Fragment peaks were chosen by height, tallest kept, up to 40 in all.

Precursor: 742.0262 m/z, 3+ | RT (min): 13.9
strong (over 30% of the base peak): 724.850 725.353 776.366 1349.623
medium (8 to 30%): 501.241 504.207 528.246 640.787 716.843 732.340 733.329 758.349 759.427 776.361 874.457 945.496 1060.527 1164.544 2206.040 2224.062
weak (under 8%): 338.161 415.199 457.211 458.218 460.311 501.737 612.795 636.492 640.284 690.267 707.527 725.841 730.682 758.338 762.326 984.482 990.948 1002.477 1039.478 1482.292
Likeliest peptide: NRGEAFTPQYDADGNQTLVK
Posterior probability: 99%
Other contenders: none close
Mods: none; Elemental formula: C95H146N28O34; Intensity explained: 66%; Backbone bonds with an ion: 11 of 19; Taxon: Akkermansia muciniphila; Neutral mass: 2223.057 Da
Peaks accounted for:
338.161,b6++
457.211,b4
460.311,y4
501.241,b9++
504.207,internal-PQYD
528.246,b5
640.284,b11++
690.267,internal-PQYDAD
724.850,y13++
725.353,y13++ iso1
733.329,b13++
758.349,b7-H2O
759.427,y7
776.366,b7
874.457,y8
945.496,y9
1039.478,b19++
1060.527,y10
1164.544,b10
2224.062,precursor

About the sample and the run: Organism(s): Akkermansia muciniphila ATCC BAA-835. Conditions of this sample: strain: ATCC BAA-835; treatment: monoculture; medium: BHI base medium; material: cell pellet; time: 24 h. The peptides result from digestion with trypsin. Tandem mass spectra were obtained on timsTOF Pro.